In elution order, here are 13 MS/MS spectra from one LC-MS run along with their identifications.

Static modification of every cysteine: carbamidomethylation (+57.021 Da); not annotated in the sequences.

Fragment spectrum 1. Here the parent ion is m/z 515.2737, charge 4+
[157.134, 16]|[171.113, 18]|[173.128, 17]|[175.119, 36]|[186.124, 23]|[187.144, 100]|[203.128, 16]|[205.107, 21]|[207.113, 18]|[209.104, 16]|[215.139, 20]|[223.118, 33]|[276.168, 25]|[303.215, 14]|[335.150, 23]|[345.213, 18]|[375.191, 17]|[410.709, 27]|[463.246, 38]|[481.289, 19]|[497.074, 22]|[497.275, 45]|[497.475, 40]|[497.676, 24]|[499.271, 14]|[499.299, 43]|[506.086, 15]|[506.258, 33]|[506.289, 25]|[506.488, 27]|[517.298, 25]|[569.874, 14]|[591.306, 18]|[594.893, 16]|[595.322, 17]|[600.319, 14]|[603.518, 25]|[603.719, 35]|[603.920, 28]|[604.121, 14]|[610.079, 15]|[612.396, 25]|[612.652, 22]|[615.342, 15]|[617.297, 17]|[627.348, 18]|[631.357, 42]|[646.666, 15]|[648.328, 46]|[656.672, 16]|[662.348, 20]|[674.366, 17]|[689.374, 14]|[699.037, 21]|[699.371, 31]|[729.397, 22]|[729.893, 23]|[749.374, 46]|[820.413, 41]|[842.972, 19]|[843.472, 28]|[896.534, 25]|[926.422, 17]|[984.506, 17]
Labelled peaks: y1 +R at 175.119; y2 +T at 276.168; y4 +TE at 506.258; y7 +EYQ at 926.422; y10++ +AHV at 617.297; b5 at 499.299; b9 at 896.534; b10++ +H at 517.298; b12++ +VE at 631.357; b5-H2O at 481.289
Candidate: ARGITINVAHVEYQTETR (secure)
Theoretical neutral mass: 2057.0654 Da
Measured neutral mass: 2057.066 Da

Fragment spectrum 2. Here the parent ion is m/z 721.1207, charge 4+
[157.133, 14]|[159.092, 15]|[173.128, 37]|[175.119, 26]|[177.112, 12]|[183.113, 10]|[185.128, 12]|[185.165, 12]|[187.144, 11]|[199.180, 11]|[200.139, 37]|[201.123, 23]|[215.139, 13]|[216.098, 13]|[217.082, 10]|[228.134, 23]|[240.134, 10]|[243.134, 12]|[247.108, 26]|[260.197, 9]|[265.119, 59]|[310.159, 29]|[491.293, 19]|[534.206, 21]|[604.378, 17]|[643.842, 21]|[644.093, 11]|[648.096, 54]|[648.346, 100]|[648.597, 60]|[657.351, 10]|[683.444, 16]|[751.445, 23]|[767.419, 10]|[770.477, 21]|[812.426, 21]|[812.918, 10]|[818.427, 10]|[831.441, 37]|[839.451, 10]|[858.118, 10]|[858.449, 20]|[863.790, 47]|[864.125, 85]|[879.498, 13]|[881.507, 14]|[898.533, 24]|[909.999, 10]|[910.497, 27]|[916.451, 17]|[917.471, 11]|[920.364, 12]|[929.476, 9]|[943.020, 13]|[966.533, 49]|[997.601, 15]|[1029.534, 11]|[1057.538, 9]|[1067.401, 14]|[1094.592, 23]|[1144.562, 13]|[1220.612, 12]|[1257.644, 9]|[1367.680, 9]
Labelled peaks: y1 +R at 175.119; y4 +TSK at 491.293; y5 +I at 604.378; y6 +F at 751.445; y7 +Q at 879.498; y8 +S at 966.533; y9 +Q at 1094.592; y20+++ at 812.426; y21+++ +G at 831.441; y22+++ +P at 863.790; y22++++ at 648.096; y14-NH3++ at 858.449; a2 at 265.119; y22++++ isotope at 648.346; y22++++ 2nd isotope at 648.597; y22+++ isotope at 864.125
Candidate: EYPGSQMSRLSIYFKQSQFITSKR (probable)
Theoretical neutral mass: 2880.4592 Da
Measured neutral mass: 2880.454 Da

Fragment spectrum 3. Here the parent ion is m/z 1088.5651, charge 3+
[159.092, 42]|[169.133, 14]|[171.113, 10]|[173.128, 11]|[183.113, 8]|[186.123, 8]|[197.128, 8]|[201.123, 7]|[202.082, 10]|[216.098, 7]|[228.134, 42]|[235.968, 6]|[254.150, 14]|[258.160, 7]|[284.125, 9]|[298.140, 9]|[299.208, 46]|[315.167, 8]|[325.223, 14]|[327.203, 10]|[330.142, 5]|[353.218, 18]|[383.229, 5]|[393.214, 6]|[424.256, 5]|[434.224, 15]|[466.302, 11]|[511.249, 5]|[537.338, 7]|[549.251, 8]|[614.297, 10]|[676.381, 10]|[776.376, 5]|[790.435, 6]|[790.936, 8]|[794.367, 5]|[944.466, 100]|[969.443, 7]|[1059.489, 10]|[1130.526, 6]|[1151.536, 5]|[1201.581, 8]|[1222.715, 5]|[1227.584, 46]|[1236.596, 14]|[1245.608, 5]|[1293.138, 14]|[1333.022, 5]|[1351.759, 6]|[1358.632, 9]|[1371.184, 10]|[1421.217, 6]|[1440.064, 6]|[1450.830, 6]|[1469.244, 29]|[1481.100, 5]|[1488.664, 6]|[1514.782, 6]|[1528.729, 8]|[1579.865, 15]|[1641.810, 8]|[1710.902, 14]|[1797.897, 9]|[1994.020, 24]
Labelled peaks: y4 at 434.224; y5 +D at 549.251; y7 +NL at 776.376; y9 +PA at 944.466; y10 +D at 1059.489; y11 +A at 1130.526; y12 +P at 1227.584; y12++ at 614.297; y13 +M at 1358.632; y21++ at 1151.536; y23++ +AV at 1236.596; y24++ +I at 1293.138; y26++ +GV at 1371.184; y28++ +PV at 1469.244; b2 +LG at 171.113; b3 +G at 228.134; b4 +V at 327.203; b5 +P at 424.256; y2-NH3 at 201.123; a4 at 299.208; int VP-CO at 169.133; int VP at 197.128; int GVP at 254.150; int PAD at 284.125; int GVPV at 353.218; int PVGVI at 466.302; int PANLD at 511.249; int PVGVIA at 537.338
Candidate: LGGVPVGVIAVETRTVEVEMPADPANLDSEAK (secure)
Theoretical neutral mass: 3262.6755 Da
Protein match: Acetyl-CoA carboxylase, isoform A (Acc, A1Z784)
Measured neutral mass: 3262.673 Da

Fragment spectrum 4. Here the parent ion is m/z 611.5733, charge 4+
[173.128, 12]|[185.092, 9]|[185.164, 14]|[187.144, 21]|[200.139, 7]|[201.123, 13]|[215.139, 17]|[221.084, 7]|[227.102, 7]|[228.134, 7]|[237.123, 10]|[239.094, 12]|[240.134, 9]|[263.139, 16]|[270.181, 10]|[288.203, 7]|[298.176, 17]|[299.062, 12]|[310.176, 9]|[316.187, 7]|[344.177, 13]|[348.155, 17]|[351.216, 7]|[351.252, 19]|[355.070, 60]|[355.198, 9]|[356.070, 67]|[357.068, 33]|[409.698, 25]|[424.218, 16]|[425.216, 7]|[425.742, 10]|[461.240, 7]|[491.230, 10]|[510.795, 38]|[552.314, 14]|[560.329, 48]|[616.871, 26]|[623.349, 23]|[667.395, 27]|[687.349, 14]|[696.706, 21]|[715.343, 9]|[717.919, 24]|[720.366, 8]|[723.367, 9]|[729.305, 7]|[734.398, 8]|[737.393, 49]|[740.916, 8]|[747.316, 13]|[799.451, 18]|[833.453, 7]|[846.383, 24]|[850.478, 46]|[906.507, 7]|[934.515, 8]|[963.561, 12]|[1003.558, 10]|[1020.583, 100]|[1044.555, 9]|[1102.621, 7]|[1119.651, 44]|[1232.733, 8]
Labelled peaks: y2 +YK at 310.176; y3 +N at 424.218; y4 +K at 552.314; y5 +A at 623.349; y6 +N at 737.393; y7 +L at 850.478; y7++ at 425.742; y8 +L at 963.561; y9 +G at 1020.583; y9++ at 510.795; y10 +V at 1119.651; y10++ at 560.329; y11 +L at 1232.733; y11++ at 616.871; y12++ +T at 667.395; y13++ +T at 717.919; y14++ +Y at 799.451; b6 at 747.316; b7 +V at 846.383; y6-NH3 at 720.366; y7-NH3 at 833.453; y9-NH3 at 1003.558; y10-NH3 at 1102.621; b6-H2O at 729.305; int TV-CO at 173.128; int TL-CO at 187.144; int AK at 200.139; int TV at 201.123; int TL at 215.139; int PE at 227.102; int LN at 228.134; int VY at 263.139; int LVG at 270.181; int TTL-H2O at 298.176; int TTL at 316.187; int PEK at 355.198; int PEKCTV at 715.343
Candidate: MPEKCTVYTTLVGLLNAKNYK (secure)
Theoretical neutral mass: 2442.2651 Da
Protein match: Nuclear cap-binding protein subunit 1 (Cbp80, Q7K4N3)
Measured neutral mass: 2442.264 Da

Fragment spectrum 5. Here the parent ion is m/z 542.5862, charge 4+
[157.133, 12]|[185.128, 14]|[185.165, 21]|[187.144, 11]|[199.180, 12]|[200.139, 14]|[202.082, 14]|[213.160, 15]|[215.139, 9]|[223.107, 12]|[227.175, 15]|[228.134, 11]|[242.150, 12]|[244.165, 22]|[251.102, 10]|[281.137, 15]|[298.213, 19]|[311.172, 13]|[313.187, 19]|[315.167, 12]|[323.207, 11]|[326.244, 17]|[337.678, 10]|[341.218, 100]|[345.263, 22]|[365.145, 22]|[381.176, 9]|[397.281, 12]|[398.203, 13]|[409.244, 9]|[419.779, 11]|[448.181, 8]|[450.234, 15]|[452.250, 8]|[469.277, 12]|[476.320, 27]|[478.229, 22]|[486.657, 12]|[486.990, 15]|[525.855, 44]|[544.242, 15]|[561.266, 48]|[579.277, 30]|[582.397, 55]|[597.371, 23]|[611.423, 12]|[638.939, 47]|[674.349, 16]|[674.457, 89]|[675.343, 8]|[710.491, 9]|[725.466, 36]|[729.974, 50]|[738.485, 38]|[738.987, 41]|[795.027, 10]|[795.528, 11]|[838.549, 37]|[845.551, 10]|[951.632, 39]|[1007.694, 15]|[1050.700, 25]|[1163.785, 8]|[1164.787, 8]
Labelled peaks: y2 +PK at 244.165; y3 +P at 341.218; y4 +Q at 469.277; y5 +K at 597.371; y6 +K at 725.466; y7 +L at 838.549; y7++ at 419.779; y8 +L at 951.632; y8++ at 476.320; y9 +V at 1050.700; y9++ at 525.855; y10 +L at 1163.785; y10++ at 582.397; y11++ +L at 638.939; y12++ +A at 674.457; y13++ +Q at 738.485; y14++ +L at 795.027; y15++ +T at 845.551; b2 +YS at 251.102; b3 +N at 365.145; b4 +L at 478.229; b5 +T at 579.277; y3-H2O at 323.207; y4-NH3 at 452.250; y13-NH3++ at 729.974; b5-H2O at 561.266; b6-H2O at 674.349; a2 at 223.107; a4 at 450.234; int AL-CO at 157.133; int AL at 185.128; int LV-CO at 185.165; int LT-CO at 187.144; int LL-CO at 199.180; int NL-CO at 200.139; int SN at 202.082; int LV at 213.160; int LT at 215.139; int LL at 227.175; int NL at 228.134; int LQ at 242.150; int ALL at 298.213; int LQA at 313.187; int SNL at 315.167; int LLV at 326.244; int ALLV at 397.281; y13++ isotope at 738.987; y14++ isotope at 795.528; y10 isotope at 1164.787
Candidate: YSNLTLQALLVLLKKQPPK (secure)
Theoretical neutral mass: 2166.3140 Da
Protein match: Vesicle-fusing ATPase 2 (Nsf2, P54351)
Measured neutral mass: 2166.316 Da

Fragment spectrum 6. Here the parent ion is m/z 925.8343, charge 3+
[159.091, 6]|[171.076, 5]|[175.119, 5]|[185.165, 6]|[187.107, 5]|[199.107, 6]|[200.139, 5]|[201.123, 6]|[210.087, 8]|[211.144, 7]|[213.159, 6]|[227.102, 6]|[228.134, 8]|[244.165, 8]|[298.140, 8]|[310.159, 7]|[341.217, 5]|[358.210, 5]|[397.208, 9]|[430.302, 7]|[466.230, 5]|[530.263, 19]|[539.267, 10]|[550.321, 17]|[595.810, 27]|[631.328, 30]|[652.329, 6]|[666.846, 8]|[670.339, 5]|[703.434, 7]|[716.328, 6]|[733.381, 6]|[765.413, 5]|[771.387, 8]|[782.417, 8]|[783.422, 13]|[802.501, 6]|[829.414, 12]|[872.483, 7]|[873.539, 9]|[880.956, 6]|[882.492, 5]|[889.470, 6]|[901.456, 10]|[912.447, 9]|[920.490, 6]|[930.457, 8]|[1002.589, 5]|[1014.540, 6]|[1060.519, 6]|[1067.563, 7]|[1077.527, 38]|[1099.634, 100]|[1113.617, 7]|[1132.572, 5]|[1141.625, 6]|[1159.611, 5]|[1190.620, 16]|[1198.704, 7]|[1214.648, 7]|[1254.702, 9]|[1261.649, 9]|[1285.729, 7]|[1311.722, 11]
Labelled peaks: y4 at 430.302; y7 +SSV at 703.434; y8 +V at 802.501; y9 +A at 873.539; y10 +E at 1002.589; y11 +P at 1099.634; y11++ at 550.321; y12 +V at 1198.704; y13 +S at 1285.729; b2 +IP at 211.144; b7 at 716.328; b8 +I at 829.414; b9 +T at 930.457; b10 +F at 1077.527; b11 +L at 1190.620; b12 +A at 1261.649; y2-H2O at 200.139; y2-NH3 at 201.123; b7-CH4SO at 652.329; b8-CH4SO at 765.413; b9-H2O at 912.447; int VI-CO at 185.165; int SV at 187.107; int PE-CO at 199.107; int VI at 213.159; int PE at 227.102; int PEA at 298.140; int VPEA at 397.208
Candidate: IPDSVM[Oxidation]GITFLAAGTSVPEAVSSVIVAK (secure)
Theoretical neutral mass: 2774.4776 Da
Protein match: Zydeco, isoform F (zyd, Q5LJX8)
Measured neutral mass: 2774.481 Da

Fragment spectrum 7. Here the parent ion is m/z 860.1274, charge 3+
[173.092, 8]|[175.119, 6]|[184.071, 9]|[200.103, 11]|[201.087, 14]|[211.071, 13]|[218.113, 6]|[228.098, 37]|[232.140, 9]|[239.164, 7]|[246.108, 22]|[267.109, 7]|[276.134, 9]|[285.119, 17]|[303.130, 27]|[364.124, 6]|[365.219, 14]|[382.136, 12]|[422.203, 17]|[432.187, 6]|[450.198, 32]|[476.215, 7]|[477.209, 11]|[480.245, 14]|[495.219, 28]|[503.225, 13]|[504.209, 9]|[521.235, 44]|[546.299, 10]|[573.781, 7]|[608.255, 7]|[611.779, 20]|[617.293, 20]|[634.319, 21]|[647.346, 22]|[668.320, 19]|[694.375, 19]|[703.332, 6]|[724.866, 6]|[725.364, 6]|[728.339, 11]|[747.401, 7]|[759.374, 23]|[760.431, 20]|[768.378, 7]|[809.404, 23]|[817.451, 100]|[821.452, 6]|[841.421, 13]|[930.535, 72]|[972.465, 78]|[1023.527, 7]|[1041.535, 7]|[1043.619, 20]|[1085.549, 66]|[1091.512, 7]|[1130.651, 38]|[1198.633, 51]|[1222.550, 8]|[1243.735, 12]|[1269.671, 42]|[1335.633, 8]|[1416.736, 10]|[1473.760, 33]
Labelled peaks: y1 +R at 175.119; y2 +G at 232.140; y5 +NTV at 546.299; y6 +T at 647.346; y7 +I at 760.431; y8 +G at 817.451; y9 +I at 930.535; y10 +I at 1043.619; y11 +S at 1130.651; y12 +L at 1243.735; b2 +EH at 267.109; b3 +D at 382.136; b4 +I at 495.219; b10 at 1091.512; b11 +M at 1222.550; b11++ at 611.779; b12 +L at 1335.633; b12++ at 668.320; b13++ +L at 724.866; b14++ +S at 768.378; b3-H2O at 364.124; b4-H2O at 477.209; b14-H2O++ at 759.374; b13++ isotope at 725.364
Candidate: EHDIPKNDAAMLLSIIGITNTVGR (secure)
Theoretical neutral mass: 2577.3585 Da
Protein match: GH22266p (Dmel\CG13907, Q9W0L6)
Measured neutral mass: 2577.360 Da

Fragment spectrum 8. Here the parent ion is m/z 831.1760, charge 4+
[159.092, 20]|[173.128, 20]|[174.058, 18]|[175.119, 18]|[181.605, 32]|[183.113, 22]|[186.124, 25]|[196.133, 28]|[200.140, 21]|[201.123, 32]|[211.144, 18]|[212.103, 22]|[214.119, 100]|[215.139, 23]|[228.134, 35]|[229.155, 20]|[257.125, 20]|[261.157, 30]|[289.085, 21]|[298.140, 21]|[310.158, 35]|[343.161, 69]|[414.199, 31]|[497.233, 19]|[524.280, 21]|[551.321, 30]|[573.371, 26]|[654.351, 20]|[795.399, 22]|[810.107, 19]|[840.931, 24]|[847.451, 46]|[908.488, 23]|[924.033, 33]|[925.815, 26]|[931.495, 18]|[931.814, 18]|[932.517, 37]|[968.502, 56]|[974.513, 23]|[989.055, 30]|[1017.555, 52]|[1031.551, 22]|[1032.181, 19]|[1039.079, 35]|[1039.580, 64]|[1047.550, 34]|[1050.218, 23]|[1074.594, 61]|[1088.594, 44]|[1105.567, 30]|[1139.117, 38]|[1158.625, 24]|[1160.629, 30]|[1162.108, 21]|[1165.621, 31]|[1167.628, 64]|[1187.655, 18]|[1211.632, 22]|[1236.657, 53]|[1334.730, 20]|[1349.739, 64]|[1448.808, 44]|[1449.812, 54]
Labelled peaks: y9++ at 551.321; y14++ at 840.931; y18++ at 1105.567; y19++ +L at 1162.108; y20++ +V at 1211.632; y23+++ +QLE at 931.495; y26+++ +DIQ at 1050.218; b1 +[Acetyl]-M at 174.058; b2 +D at 289.085
Candidate: [Acetyl]-MDIQQLEVLCKQLYEATDIRIRSEAEK (probable)
Theoretical neutral mass: 3320.6745 Da
Protein match: Ran-binding protein 16 (Ranbp16, Q9GQN0)
Measured neutral mass: 3320.675 Da

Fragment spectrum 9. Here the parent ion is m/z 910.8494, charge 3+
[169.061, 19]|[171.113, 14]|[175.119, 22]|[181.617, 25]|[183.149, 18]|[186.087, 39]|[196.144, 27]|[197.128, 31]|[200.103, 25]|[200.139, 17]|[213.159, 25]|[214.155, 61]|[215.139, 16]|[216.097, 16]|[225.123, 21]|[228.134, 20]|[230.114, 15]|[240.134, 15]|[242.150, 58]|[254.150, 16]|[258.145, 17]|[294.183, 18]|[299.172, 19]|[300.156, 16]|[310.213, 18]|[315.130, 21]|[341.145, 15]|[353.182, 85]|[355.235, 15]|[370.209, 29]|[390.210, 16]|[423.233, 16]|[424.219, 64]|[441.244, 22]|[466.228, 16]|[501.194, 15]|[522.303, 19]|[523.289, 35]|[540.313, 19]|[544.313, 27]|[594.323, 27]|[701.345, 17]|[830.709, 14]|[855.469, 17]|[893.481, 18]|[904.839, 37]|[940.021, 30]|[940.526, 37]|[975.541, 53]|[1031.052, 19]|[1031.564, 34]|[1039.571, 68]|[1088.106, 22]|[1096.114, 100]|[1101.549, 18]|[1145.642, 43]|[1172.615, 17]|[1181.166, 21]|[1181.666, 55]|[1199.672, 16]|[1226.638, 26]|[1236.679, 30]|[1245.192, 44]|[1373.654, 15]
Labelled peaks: y2 +FK at 294.183; y4 +GD at 466.228; y5 +K at 594.323; y16++ at 940.021; y17++ +A at 975.541; y18++ +Q at 1039.571; y19++ +I at 1096.114; y20++ +V at 1145.642; y21++ +A at 1181.166; y22++ +Q at 1245.192; b2 +QI at 242.150; b3 +Q at 370.209; b4 +A at 441.244; b5 +V at 540.313; y18-NH3++ at 1031.052; y22-NH3++ at 1236.679; b2-NH3 at 225.123; b3-NH3 at 353.182; b4-H2O at 423.233; b4-NH3 at 424.219; b5-H2O at 522.303; b5-NH3 at 523.289; a2 at 214.155; prec-H2O+++ at 904.839; int AV at 171.113; int QA at 200.103; int VI at 213.159; int EK-H2O at 240.134; int EK at 258.145; int QAV at 299.172; y16++ isotope at 940.526; y21++ isotope at 1181.666
Candidate: QIQAVIQAGIFQQLRTVLEKGDFK (probable)
Theoretical neutral mass: 2729.5228 Da
Protein match: Importin subunit alpha (Pen, P52295)
Measured neutral mass: 2729.526 Da

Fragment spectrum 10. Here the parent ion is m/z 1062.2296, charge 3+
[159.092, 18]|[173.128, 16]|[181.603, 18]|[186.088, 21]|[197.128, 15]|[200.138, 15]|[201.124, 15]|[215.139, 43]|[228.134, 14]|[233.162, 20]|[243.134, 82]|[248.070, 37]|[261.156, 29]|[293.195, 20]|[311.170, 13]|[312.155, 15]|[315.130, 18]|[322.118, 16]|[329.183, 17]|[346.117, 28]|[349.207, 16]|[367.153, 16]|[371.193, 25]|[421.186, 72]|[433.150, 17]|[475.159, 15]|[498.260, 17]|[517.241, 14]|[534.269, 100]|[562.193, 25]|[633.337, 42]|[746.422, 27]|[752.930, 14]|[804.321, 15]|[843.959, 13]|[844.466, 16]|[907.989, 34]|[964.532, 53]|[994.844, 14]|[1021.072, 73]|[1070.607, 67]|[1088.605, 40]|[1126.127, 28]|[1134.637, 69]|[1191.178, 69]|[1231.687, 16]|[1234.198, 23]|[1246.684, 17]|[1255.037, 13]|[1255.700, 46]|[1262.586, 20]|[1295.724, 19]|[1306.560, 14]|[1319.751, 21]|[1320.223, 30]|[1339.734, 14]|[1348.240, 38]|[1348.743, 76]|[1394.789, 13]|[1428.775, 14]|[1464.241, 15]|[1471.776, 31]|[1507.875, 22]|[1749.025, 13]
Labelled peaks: y2 +NK at 261.156; y3 +C at 421.186; y4 +L at 534.269; y5 +V at 633.337; y6 +L at 746.422; y10 at 1088.605; y15++ at 843.959; y16++ +Q at 907.989; y17++ +L at 964.532; y18++ +L at 1021.072; y19++ +V at 1070.607; y20++ +Q at 1134.637; y21++ +L at 1191.178; y22++ +E at 1255.700; y24++ +GQ at 1348.240; y26++ +SC at 1471.776; b2 +LE at 243.134; b7 at 804.321; y4-NH3 at 517.241; y20-NH3++ at 1126.127; y22-H2O++ at 1246.684; y24-NH3++ at 1339.734; b3-H2O at 312.155; a2 at 215.139; int GQ at 186.088; int QV-CO at 200.138; int QV at 228.134; int SC at 248.070; int GQE at 315.130; int CGQ at 346.117; int QEL at 371.193; int SCGQ at 433.150; int CGQE at 475.159; y15++ isotope at 844.466; y24++ isotope at 1348.743
Candidate: LESCGQELQVLLQEERLAGATLLVLCNK (secure)
Theoretical neutral mass: 3183.6632 Da
Protein match: ADP-ribosylation factor-like protein 2 (Arl2, Q06849)
Measured neutral mass: 3183.667 Da

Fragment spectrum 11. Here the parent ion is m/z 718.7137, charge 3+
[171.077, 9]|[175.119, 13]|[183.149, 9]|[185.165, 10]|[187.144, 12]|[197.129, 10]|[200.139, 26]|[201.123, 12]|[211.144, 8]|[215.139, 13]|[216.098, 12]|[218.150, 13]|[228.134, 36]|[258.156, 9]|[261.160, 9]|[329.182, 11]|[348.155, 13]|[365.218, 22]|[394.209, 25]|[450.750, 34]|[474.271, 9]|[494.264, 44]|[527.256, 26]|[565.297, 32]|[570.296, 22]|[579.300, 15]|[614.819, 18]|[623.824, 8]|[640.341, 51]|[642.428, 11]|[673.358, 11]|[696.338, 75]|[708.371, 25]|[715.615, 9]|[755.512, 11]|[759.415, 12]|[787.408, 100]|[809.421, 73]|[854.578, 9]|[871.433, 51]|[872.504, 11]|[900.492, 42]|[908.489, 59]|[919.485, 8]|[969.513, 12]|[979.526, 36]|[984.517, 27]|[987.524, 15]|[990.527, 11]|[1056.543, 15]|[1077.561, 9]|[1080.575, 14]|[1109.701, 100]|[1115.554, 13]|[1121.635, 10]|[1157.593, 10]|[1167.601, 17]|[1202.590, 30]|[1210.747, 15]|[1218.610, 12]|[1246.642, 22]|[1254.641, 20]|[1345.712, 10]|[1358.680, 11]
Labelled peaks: y2 +AK at 218.150; y3 +F at 365.218; y4 +E at 494.264; y5 +A at 565.297; y6 +M at 696.338; y7 +L at 809.421; y8 +V at 908.489; y9 +A at 979.526; y10 +T at 1080.575; y11 +S at 1167.601; y12 +S at 1254.641; b2 +TR at 258.156; b5 +PGD at 527.256; b6 +I at 640.341; b7 +F at 787.408; b7++ at 394.209; b8 +L at 900.492; b8++ at 450.750; b9 +S at 987.524; b12 +STA at 1246.642; b12++ at 623.824; b13 +V at 1345.712; b13++ at 673.358; y2-H2O at 200.139; y2-NH3 at 201.123; b9-H2O at 969.513; b10-H2O at 1056.543; b11-H2O at 1157.593; b11-H2O++ at 579.300; b12-H2O++ at 614.819; a7 at 759.415; a8 at 872.504; prec++ at 1077.561; int IF at 261.160; int AEF at 348.155
Candidate: TRPGDIFLSSTAVLMAEFAK (secure)
Theoretical neutral mass: 2153.1191 Da
Protein match: EG:100G10.5 protein (Ugalt, O76865)
Measured neutral mass: 2153.119 Da

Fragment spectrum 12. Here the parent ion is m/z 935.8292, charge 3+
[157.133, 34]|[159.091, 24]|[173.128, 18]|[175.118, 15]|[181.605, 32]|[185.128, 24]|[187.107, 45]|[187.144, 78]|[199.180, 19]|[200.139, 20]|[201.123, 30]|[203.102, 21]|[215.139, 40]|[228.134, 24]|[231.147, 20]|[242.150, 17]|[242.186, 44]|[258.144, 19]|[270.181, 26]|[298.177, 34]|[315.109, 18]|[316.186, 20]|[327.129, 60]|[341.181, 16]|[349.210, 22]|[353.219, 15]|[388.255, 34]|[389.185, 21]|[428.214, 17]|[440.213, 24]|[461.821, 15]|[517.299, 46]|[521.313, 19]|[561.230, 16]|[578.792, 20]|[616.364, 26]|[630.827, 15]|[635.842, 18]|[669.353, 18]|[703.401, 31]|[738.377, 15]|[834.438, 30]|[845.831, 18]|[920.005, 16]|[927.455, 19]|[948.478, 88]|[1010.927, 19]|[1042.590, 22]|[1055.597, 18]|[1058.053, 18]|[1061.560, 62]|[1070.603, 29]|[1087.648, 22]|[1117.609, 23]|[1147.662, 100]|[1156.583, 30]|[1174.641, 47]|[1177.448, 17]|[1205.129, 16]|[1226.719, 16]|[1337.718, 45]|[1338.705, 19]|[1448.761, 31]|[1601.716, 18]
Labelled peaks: y3 +LQK at 388.255; y4 +E at 517.299; y5 +V at 616.364; y6 +S at 703.401; y7 +M at 834.438; y8 +N at 948.478; y9 +I at 1061.560; y10 +L at 1174.641; y11 +Y at 1337.718; y11++ at 669.353; b2 +TI at 215.139; b3 +T at 316.186; b12 at 1156.583; y2-NH3 at 258.144; y12-NH3 at 1448.761; b3-H2O at 298.177; a2 at 187.144; int NPD at 327.129
Candidate: TITISGNPDSVALAQYLINMSVELQK (probable)
Theoretical neutral mass: 2804.4630 Da
Measured neutral mass: 2804.466 Da

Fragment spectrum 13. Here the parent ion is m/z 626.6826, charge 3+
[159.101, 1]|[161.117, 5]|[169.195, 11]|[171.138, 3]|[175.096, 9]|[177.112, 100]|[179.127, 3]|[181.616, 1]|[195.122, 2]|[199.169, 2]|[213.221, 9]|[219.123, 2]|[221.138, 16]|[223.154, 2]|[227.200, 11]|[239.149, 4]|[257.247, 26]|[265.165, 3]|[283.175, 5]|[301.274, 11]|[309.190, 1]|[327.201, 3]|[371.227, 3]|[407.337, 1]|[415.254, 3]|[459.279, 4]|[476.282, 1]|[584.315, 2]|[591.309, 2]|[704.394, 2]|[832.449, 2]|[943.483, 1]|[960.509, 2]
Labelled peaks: y4 at 476.282; y5 +D at 591.309; y6 +I at 704.394; y7 +Q at 832.449; y8 +Q at 960.509; y8-NH3 at 943.483
Candidate: TATFSIAILQQIDTSIR (probable)
Theoretical neutral mass: 1877.0258 Da
Measured neutral mass: 1877.026 Da

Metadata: Species sampled: Drosophila melanogaster. Ovaries lysed in SDS, acetone precipitated, urea denatured, reduced, alkylated, trypsin digested; biotinylated peptides enriched on streptavidin beads and eluted with acetonitrile/TFA; label-free LC-MS/MS on Orbitrap Eclipse. The sample: material: ovary; genotype: transgenic Zucchini-TurboID; treatment: bait: Zucchini-TurboID; extract: streptavidin-enriched biotinylated peptides. Protein cleavage by trypsin. MS/MS on Orbitrap Eclipse, fragmentation by HCD.